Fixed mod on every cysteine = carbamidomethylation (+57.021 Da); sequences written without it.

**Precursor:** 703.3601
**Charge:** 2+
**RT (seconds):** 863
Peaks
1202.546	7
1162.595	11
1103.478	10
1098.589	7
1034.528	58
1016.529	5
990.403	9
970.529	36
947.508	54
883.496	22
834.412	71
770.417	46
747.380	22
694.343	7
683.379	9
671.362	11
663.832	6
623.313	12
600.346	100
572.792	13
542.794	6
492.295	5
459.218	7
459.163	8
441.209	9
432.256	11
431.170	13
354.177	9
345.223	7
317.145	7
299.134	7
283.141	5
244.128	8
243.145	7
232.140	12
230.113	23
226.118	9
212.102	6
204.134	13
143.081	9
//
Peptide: AATQSLSM[Oxidation]PASLGR, confident, 99%
Modifications: oxidation on M8; Calculated monoisotopic mass: 1404.7031 Da; Protein: Matrin-3 (MATR3, P43243); Taxon: Homo sapiens; Stretches of unproven order: P9-A10, G13-R14
What each peak is: [(143.081, "b2"), (212.102, "int TQ-18"), (226.118, "b3-18"), (230.113, "int TQ"), (232.140, "y2"), (244.128, "b3"), (299.134, "int TQS-18"), (317.145, "int TQS"), (345.223, "y3"), (354.177, "b4-18"), (432.256, "y4"), (441.209, "b5-18"), (459.218, "b5"), (572.792, "y11-18^2"), (600.346, "y6"), (623.313, "y12-18^2"), (671.362, "p-64^2"), (683.379, "y7-64"), (747.380, "y7"), (770.417, "y8-64"), (834.412, "y8"), (883.496, "y9-64"), (970.529, "y10-64"), (1034.528, "y10"), (1098.589, "y11-64"), (1162.595, "y11")]

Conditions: Sample source (organism): Homo sapiens. Conditions of this sample: run type: fraction series; strain: HEK293; material: cells; fraction: 21. MS/MS fragmentation: HCD.